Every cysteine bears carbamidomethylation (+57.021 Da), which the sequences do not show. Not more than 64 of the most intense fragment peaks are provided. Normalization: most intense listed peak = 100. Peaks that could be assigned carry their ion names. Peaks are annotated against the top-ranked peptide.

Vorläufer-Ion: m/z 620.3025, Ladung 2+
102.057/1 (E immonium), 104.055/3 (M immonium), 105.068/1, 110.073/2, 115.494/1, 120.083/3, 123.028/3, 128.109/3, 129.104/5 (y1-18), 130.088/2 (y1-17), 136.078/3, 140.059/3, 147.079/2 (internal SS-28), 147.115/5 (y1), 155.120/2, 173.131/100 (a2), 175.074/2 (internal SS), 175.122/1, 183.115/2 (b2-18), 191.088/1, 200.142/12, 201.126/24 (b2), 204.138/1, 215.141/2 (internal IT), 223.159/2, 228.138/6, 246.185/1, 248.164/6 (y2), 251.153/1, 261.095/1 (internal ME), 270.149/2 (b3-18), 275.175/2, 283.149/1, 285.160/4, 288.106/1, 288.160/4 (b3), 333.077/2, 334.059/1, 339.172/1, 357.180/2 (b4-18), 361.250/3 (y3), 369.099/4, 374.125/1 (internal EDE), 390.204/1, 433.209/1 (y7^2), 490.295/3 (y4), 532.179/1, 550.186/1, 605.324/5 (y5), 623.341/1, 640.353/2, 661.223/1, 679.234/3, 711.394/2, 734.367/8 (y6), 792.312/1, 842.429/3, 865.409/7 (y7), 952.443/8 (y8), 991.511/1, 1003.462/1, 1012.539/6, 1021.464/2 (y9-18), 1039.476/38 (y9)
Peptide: SISSMEDEITK (0.99)
Modified residues: none; Calculated mass: 1238.5700 Da; Explained intensity: 73%
Further peaks fit a co-eluting peptide: NIGIMAHIDAGK [z=2] - y2 204.14, b2 228.14, y3 275.18, b3 285.16, y4 390.20, y6 640.35, y7 711.39, y8 842.43, y10 1012.54

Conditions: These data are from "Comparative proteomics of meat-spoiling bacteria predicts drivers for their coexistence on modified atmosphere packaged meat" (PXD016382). Sample conditions: material: bacterial cells; medium: meat simulation medium; time: exponential growth phase. Digestion was done with trypsin. Spectra were acquired by HCD fragmentation; the instrument was Q Exactive HF-X.